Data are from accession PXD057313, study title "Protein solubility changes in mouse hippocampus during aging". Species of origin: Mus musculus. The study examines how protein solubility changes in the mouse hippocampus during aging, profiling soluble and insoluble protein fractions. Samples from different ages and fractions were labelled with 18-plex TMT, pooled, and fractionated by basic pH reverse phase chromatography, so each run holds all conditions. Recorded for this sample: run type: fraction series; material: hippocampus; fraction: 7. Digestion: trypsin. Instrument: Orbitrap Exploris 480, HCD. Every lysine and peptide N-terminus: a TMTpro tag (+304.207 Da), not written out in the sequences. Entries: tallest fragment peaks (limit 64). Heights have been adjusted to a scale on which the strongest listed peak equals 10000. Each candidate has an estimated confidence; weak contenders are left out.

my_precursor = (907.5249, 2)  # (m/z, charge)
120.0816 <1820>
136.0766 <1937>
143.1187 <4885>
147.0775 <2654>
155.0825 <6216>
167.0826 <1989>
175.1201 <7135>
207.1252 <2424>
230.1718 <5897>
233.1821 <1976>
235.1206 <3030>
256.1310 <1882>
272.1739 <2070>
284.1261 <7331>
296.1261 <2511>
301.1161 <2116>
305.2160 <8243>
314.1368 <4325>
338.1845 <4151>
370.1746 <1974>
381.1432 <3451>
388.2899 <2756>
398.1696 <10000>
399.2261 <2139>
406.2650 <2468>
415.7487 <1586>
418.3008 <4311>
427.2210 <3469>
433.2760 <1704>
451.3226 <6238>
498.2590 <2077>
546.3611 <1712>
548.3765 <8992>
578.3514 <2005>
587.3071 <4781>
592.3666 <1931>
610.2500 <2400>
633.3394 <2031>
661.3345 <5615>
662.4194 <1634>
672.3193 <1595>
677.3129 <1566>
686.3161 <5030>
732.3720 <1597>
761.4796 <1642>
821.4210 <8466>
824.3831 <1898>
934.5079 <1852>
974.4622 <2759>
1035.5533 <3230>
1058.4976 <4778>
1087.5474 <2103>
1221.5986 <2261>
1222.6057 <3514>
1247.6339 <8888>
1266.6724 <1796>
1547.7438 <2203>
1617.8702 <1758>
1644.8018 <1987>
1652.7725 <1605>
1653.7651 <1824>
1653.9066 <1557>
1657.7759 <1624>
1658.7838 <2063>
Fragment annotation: 451.3226 y1 +K, 548.3765 y2 +P, 662.4194 y3 +N, 418.3008 b1 +I, 592.3666 b3 +SS, 1266.6724 b9, 120.0816 imm(F), 305.2160 cleaved tag
Top candidate: ISSPNTFTNPK
ID confidence: strong
PTMs: only the fixed ones
Elemental formula: C69[13C]14H134N16[15N]4O24
Theoretical neutral mass: 1813.0231 Da
Precursor mass error: +6.7 ppm
Backbone bonds with an ion: 5 of 10
Protein: Unconventional myosin-IXa (Myo9a, Q8C170)
Position in protein: 1357-1367
Organism: Mus musculus
Measured neutral mass: 1813.035 Da
Residues the ladder does not order: P4-T8